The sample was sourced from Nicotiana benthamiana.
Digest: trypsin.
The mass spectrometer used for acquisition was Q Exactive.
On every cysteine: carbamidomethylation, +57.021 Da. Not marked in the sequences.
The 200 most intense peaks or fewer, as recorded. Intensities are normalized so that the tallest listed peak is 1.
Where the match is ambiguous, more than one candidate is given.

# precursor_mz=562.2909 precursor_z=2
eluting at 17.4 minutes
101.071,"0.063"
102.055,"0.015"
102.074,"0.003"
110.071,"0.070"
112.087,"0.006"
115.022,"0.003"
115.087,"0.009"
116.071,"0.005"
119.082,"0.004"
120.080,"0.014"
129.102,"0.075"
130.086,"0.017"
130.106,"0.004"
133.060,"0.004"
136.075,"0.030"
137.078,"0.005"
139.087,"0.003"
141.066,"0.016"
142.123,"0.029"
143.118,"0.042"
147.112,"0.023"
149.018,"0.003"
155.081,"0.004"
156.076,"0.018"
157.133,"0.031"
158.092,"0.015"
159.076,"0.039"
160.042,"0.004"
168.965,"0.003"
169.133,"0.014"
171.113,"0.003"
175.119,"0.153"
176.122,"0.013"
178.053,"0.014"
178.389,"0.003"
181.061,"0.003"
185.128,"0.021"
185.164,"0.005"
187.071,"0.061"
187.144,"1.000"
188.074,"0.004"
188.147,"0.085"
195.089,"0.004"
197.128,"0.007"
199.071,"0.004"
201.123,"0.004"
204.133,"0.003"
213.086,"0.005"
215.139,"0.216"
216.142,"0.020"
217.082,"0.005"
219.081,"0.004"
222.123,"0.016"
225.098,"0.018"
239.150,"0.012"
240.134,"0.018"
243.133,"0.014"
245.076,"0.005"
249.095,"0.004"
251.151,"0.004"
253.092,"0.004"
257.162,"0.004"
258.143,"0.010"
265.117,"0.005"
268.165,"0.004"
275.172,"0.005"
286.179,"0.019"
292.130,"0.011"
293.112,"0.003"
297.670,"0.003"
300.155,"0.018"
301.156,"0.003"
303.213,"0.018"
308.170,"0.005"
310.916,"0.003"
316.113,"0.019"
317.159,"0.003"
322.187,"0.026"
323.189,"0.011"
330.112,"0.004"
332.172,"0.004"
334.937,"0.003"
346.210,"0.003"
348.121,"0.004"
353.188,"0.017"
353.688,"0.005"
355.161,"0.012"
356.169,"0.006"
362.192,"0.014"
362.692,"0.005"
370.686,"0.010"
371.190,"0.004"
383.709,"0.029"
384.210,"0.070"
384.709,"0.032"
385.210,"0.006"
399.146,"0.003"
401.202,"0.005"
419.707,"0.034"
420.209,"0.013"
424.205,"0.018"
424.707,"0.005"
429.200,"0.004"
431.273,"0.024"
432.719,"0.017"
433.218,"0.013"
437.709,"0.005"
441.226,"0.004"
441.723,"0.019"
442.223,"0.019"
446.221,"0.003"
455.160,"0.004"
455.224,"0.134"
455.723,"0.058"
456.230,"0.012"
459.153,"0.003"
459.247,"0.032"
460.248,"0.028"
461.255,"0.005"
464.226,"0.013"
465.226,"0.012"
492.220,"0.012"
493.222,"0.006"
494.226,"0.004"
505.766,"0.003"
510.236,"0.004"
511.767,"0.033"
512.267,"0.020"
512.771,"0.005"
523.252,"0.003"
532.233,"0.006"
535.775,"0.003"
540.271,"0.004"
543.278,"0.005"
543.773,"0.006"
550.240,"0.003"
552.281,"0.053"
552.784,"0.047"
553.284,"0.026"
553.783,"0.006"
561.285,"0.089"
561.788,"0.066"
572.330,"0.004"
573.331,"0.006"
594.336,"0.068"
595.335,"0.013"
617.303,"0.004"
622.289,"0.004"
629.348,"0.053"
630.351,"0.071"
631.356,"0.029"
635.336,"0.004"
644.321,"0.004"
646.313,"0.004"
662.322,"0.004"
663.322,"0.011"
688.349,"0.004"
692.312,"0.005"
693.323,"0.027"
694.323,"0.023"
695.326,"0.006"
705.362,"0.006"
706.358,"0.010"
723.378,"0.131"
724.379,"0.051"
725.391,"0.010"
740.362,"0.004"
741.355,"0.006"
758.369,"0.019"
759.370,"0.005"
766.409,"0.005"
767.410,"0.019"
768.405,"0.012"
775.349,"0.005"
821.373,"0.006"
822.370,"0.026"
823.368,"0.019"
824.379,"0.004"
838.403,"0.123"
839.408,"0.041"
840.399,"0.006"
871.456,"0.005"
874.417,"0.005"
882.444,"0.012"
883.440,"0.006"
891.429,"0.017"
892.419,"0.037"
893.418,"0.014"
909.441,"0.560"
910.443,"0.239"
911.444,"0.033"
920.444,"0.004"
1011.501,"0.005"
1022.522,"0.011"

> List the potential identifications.
1. TIADEYQKR [secure]

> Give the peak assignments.
101.07,imm. Q
102.06,imm. E
102.07,imm. Q iso1
112.09,imm. R-17
136.08,imm. Y
137.08,imm. Y iso1
157.13,internal-IA-28
158.09,y1-17
159.08,internal-AD-28
175.12,y1
176.12,y1 iso1
185.13,internal-IA
187.07,internal-AD
187.14,a2
188.07,internal-AD iso1
188.15,a2 iso1
197.13,b2-18
215.14,b2
216.14,b2 iso1
217.08,internal-DE-28
245.08,internal-DE
257.16,internal-QK
265.12,internal-EY-28
268.17,b3-18
286.18,b3
292.13,internal-YQ
293.11,internal-EY
297.67,y4(2+)
300.16,internal-IAD
301.16,internal-IAD iso1
303.21,y2
316.11,internal-ADE
353.19,y5-18(2+)
353.69,y5-18(2+) iso1
362.19,y5(2+)
362.69,y5(2+) iso1
401.20,b4
419.71,y6(2+)
420.21,y6(2+) iso1
429.20,internal-IADE
431.27,y3
446.22,y7-18(2+)
455.22,y7(2+)
455.72,y7(2+) iso1
511.77,y8(2+)
512.27,y8(2+) iso1
512.77,y8(2+) iso2
594.34,y4
595.34,y4 iso1
705.36,y5-18
706.36,y5-17
723.38,y5
724.38,y5 iso1
821.37,b7
838.40,y6
839.41,y6 iso1
891.43,y7-18
892.42,y7-17
893.42,y7-17 iso1
909.44,y7
910.44,y7 iso1
911.44,y7 iso2
1022.52,y8